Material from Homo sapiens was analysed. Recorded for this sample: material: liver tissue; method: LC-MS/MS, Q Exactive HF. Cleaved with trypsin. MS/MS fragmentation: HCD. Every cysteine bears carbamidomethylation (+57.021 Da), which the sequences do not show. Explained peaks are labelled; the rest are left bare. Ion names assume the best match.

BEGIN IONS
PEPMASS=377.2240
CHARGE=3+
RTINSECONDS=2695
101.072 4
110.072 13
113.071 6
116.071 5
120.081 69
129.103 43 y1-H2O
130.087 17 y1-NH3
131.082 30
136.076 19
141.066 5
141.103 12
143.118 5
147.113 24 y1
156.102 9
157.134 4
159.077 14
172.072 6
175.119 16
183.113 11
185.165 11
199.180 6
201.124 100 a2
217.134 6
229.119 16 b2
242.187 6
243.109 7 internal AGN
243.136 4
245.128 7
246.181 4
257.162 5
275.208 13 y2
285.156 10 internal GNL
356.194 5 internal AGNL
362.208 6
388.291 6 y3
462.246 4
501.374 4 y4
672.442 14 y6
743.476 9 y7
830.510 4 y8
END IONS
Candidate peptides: {"DLASAGNLLKK": "almost certain"}
Chemical formula: C49H88N14O16
Theoretical neutral mass: 1128.6503 Da
Bond coverage: 8 of 10
Organism: Homo sapiens